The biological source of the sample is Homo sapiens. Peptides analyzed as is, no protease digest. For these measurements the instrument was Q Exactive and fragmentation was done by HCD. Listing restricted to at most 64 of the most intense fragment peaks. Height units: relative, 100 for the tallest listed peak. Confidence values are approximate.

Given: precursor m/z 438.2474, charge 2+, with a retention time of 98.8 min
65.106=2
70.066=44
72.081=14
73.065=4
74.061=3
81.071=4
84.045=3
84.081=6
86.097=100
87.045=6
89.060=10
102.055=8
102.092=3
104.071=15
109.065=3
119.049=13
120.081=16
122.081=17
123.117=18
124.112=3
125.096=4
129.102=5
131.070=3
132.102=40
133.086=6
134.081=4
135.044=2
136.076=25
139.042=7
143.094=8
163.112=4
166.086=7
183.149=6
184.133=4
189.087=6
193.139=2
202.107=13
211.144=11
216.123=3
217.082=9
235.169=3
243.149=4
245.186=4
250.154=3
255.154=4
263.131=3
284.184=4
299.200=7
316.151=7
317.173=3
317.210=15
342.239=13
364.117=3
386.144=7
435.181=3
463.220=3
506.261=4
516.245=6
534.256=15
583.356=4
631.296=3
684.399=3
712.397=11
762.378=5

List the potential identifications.
SEVFAPLL
Match probability: 95%

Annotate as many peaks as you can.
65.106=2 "n/a"
70.066=44 "imm. P"
72.081=14 "imm. V"
73.065=4 "n/a"
74.061=3 "n/a"
81.071=4 "n/a"
84.045=3 "imm. E-18"
84.081=6 "n/a"
86.097=100 "imm. L/I"
87.045=6 "n/a"
89.060=10 "n/a"
102.055=8 "imm. E"
102.092=3 "n/a"
104.071=15 "n/a"
109.065=3 "n/a"
119.049=13 "n/a"
120.081=16 "imm. F"
122.081=17 "n/a"
123.117=18 "n/a"
124.112=3 "n/a"
125.096=4 "n/a"
129.102=5 "n/a"
131.070=3 "n/a"
132.102=40 "y1"
133.086=6 "n/a"
134.081=4 "n/a"
135.044=2 "n/a"
136.076=25 "n/a"
139.042=7 "n/a"
143.094=8 "n/a"
163.112=4 "n/a"
166.086=7 "n/a"
183.149=6 "internal PL-28"
184.133=4 "n/a"
189.087=6 "a2"
193.139=2 "n/a"
202.107=13 "n/a"
211.144=11 "internal PL"
216.123=3 "n/a"
217.082=9 "b2"
235.169=3 "n/a"
243.149=4 "n/a"
245.186=4 "y2"
250.154=3 "n/a"
255.154=4 "n/a"
263.131=3 "n/a"
284.184=4 "n/a"
299.200=7 "n/a"
316.151=7 "b3"
317.173=3 "n/a"
317.210=15 "n/a"
342.239=13 "y3"
364.117=3 "n/a"
386.144=7 "n/a"
435.181=3 "n/a"
463.220=3 "b4"
506.261=4 "a5"
516.245=6 "b5-18"
534.256=15 "b5"
583.356=4 "n/a"
631.296=3 "n/a"
684.399=3 "n/a"
712.397=11 "n/a"
762.378=5 "n/a"

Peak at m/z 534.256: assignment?
At m/z 534.256 the ion is b5, which denotes the first 5 residues (SEVFA), charge 1+.